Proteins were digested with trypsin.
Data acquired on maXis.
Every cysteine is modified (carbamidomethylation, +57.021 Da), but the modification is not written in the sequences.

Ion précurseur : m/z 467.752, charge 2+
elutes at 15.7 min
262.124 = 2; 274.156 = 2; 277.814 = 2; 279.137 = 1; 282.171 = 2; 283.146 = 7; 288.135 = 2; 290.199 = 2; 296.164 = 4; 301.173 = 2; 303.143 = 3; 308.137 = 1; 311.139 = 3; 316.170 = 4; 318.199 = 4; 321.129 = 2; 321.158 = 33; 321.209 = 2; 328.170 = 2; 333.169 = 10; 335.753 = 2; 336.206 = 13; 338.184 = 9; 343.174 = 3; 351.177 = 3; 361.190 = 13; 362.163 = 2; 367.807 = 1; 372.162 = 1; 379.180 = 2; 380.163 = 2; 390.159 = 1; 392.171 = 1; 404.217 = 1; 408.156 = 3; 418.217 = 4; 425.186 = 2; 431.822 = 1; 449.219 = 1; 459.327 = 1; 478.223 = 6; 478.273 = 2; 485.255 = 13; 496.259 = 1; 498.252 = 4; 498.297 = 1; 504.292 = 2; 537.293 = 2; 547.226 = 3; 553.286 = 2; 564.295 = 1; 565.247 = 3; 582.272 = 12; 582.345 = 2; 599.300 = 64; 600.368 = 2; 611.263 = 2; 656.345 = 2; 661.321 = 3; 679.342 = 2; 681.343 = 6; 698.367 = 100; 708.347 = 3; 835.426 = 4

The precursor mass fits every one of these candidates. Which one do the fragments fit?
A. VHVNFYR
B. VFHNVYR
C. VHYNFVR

A, that is, VHVNFYR. A count of matched b and y ions gives 7 for A, 4 for B and 4 for C.

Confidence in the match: almost certain
Identified fragments: 698.367 -> y5 | 599.300 -> y4 | 321.158 -> y2-NH3 | 485.255 -> y3 | 336.206 -> b3 | 361.190 -> internal VNF | 582.272 -> y4-NH3 | 338.184 -> y2 | 283.146 -> internal FY-CO | 681.343 -> y5-NH3 | 418.217 -> y6^2 | 835.426 -> y6 | 318.199 -> b3-H2O | 498.252 -> internal HVNF | 351.177 -> internal HVN | 311.139 -> internal FY | 425.186 -> internal NFY